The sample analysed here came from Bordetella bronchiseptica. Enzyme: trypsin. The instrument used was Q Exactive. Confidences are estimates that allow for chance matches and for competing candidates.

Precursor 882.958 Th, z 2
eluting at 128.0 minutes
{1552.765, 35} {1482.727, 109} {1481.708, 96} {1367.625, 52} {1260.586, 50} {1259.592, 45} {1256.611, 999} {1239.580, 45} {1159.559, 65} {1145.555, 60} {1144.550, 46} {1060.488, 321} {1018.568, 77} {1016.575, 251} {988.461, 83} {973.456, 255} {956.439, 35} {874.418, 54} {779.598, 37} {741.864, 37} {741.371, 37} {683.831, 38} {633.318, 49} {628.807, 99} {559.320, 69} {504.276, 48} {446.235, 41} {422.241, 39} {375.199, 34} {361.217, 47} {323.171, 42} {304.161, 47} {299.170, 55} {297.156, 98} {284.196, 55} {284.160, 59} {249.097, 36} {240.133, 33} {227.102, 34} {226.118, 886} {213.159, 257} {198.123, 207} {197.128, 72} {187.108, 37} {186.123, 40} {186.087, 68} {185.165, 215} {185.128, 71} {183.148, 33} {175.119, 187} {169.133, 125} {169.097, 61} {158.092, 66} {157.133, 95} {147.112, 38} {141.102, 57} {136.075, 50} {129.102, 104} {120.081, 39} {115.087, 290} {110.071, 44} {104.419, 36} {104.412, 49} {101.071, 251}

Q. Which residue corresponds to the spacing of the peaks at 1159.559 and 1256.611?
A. The peaks are 97.052 apart, matching proline (P) with residue mass 97.053.

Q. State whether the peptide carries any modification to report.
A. Nope.

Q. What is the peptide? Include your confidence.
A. IVAPQPVSPNEESIER 0.99

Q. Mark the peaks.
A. 175.119 y1; 304.161 y2; 504.276 y4; 633.318 y5; 973.456 y8; 1060.488 y9; 1159.559 y10; 1256.611 y11; 628.807 y11++; 1481.708 y13; 741.371 y13++; 1552.765 y14; 213.159 b2; 284.196 b3; 158.092 y1-NH3; 956.439 y8-NH3; 1239.580 y11-NH3; 683.831 y12-H2O++; 185.165 a2; 141.102 internal AP-CO; 169.097 internal AP; 169.133 internal PV-CO; 187.108 internal VS; 197.128 internal PV; 198.123 internal PQ-CO; 226.118 internal PQ; 284.160 internal PVS; 297.156 internal APQ; 323.171 internal PQP; 422.241 internal PQPV; 101.071 immonium Q

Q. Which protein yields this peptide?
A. Holliday junction branch migration complex subunit RuvB (ruvB, Q7WGB3), residues 17 to 32.

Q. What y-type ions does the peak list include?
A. y1, y2, y4, y5, y8, y9, y10, y11, y13 and y14.